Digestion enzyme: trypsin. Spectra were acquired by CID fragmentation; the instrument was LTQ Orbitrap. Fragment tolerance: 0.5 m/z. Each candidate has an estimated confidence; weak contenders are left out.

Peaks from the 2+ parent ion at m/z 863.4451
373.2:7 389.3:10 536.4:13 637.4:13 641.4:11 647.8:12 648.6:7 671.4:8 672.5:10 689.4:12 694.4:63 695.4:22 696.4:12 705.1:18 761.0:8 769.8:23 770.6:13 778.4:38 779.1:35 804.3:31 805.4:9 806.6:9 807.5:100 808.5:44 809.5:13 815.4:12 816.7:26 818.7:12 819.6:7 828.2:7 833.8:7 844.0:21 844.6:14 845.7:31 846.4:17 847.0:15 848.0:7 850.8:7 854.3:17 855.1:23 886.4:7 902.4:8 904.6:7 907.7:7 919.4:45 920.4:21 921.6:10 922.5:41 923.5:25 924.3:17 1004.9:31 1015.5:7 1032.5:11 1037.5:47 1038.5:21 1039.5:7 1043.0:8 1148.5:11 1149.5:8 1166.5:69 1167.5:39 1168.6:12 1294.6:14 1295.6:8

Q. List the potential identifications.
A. AVFNKEDDIGTFTIR (prob. 99%)

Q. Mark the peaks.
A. y3 = 389.3; y4 = 536.4; y5 = 637.4; y6 = 694.4; y7 = 807.5; y8 = 922.5; y9 = 1037.5; y10 = 1166.5; y11 = 1294.6; y11(2+) = 647.8; y12(2+) = 705.1; y13(2+) = 778.4; y14(2+) = 828.2; b6 = 689.4; b7 = 804.3; b8 = 919.4; b9 = 1032.5; y8-18 = 904.6; y10-18 = 1148.5; b6-18 = 671.4; b8-17 = 902.4; b9-17 = 1015.5; precursor-18(2+) = 854.3; y6 M+1 = 695.4; b7 M+1 = 805.4; y7 M+1 = 808.5; b8 M+1 = 920.4; y8 M+1 = 923.5; y9 M+1 = 1038.5; y10 M+1 = 1167.5; y11 M+1 = 1295.6

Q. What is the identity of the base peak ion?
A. Ion: y7. m/z: 807.5. Corresponds to the last 7 residues (IGTFTIR), charge 1+.

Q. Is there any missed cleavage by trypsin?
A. 1 found, after K5.